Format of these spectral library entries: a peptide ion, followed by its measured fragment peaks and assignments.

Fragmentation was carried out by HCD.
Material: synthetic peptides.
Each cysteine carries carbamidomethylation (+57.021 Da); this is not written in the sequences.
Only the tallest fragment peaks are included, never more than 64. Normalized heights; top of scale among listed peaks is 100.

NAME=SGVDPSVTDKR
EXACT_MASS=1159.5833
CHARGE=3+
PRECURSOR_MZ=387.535
117.066,"8" (a2)
129.102,"5" (int GV-28)
145.061,"11" (b2)
157.097,"5" (int GV)
169.097,"1" (int SV-18)
175.119,"3" (y1)
185.092,"5" (int PS)
187.108,"3" (int SV)
199.108,"2"
213.087,"2" (int DP)
215.103,"5" (int VD)
244.129,"4" (b3)
260.148,"2" (y4^2+)
266.150,"1" (int PSV-18)
272.124,"3" (int GVD)
282.109,"3" (int DPS-18)
284.160,"1" (int PSV)
300.119,"2" (int DPS)
303.214,"21" (y2)
309.682,"1" (y5^2+)
344.193,"1" (y6-18^2+)
353.199,"3" (y6^2+)
359.156,"3" (b4)
381.177,"2"
381.532,"2" (precursor-18^3+)
392.719,"4" (y7-18^2+)
401.725,"100" (y7^2+)
418.241,"2" (y3)
450.233,"3" (y8-18^2+)
459.238,"34" (y8^2+)
500.235,"6" (int PSVTD)
508.773,"8" (y9^2+)
519.289,"13" (y4)
525.231,"1" (b6-18)
537.283,"13" (y10^2+)
543.241,"2" (b6)
615.262,"2"
618.357,"7" (y5)
705.389,"9" (y6)
802.443,"9" (y7)
917.469,"2" (y8)
//
ID confidence: high